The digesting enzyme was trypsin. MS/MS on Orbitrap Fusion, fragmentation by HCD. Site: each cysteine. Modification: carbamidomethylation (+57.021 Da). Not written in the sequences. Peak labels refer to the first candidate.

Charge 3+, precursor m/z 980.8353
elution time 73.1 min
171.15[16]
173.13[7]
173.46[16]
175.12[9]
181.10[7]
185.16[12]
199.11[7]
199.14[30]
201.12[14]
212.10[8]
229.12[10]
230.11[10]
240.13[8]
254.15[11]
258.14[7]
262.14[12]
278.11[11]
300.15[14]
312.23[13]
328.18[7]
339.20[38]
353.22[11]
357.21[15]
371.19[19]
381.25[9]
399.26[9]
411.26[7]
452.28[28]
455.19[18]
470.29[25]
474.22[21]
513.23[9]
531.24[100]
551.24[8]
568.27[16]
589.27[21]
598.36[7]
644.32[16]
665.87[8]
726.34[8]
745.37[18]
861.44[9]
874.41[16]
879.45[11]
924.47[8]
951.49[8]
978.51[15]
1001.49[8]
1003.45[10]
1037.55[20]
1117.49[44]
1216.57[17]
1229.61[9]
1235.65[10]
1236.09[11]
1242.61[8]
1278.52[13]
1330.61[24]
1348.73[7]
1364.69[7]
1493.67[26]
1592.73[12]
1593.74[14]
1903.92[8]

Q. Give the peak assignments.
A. y2 +DK = 262.14, y4 +PD = 474.22, y5 +G = 531.24, y6 +I = 644.32, y7 +T = 745.37, y8 +E = 874.41, y9 +E = 1003.45, y10 +N = 1117.49, y11 +V = 1216.57, y12 +N = 1330.61, y13 +Y = 1493.67, y14 +V = 1592.73, y17 +PTI = 1903.92, y23(2+) = 1236.09, b2 +VV = 199.14, b3 +I = 312.23, b4 +S = 399.26, b5 +A = 470.29, b10 = 924.47, b11 +L = 1037.55, b13 +PT = 1235.65, y5-H2O = 513.23, b4-H2O = 381.25, b5-H2O = 452.28, a2 = 171.15, internal-IS-CO = 173.13, internal-PT-H2O = 181.10, internal-PT = 199.11, internal-IS = 201.12, internal-DL = 229.12, internal-APA = 240.13, internal-YN = 278.11, internal-PTIV = 411.26, internal-PAGND = 455.19, internal-PAGNDL = 568.27, y14+i = 1593.74

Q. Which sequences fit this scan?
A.
  VVISAPAGNDLPTIVYNVNEETIGPDDK (0.99)

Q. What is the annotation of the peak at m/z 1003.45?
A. m/z 1003.45 is labelled y9, which refers to the last 9 residues (EETIGPDDK), charge 1+.

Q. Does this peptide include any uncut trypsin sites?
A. Zero missed sites.